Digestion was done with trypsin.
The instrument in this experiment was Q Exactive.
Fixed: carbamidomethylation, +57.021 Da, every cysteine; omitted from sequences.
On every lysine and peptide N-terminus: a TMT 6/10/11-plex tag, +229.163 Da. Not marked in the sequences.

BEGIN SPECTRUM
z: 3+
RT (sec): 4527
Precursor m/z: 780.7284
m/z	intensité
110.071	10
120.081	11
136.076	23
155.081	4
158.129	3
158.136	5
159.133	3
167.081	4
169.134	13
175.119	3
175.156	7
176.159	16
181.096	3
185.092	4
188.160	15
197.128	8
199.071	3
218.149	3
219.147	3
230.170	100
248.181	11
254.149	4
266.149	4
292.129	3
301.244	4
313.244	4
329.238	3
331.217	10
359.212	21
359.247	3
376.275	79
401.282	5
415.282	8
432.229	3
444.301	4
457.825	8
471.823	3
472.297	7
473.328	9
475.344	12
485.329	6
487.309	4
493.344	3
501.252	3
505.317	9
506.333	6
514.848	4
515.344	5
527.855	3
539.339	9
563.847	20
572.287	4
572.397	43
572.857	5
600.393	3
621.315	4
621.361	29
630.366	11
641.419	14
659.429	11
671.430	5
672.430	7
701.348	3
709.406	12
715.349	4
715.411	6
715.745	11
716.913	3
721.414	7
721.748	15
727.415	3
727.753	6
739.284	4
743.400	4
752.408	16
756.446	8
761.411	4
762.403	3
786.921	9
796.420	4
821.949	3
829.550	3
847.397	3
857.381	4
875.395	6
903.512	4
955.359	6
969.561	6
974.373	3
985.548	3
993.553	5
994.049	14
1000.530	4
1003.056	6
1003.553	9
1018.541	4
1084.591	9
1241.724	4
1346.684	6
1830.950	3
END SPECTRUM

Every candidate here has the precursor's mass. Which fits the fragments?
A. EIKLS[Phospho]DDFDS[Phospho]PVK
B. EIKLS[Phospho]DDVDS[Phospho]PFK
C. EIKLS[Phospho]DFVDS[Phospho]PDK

A
Matched b and y fragment ions: 9 for A, 7 for B and 6 for C.

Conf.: 99%
Identified fragments:
m/z 120.08: F immonium
m/z 230.17: tag ion
m/z 331.22: a_1
m/z 359.21: b_1
m/z 359.25: y_1-NH3
m/z 376.28: y_1
m/z 415.28: b_3++
m/z 444.30: a_2
m/z 471.82: b_4++
m/z 472.30: b_2
m/z 475.34: y_2
m/z 501.25: y_6++
m/z 506.33: b_5-H3PO4++
m/z 563.85: b_6-H3PO4++
m/z 572.40: y_3
m/z 621.36: b_7-H3PO4++
m/z 641.42: y_4-H3PO4
m/z 752.41: b_9-H3PO4++
m/z 756.45: y_5-H3PO4
m/z 829.55: b_3
m/z 903.51: y_6-H3PO4
m/z 1018.54: y_7-H3PO4
m/z 1241.72: b_7-H3PO4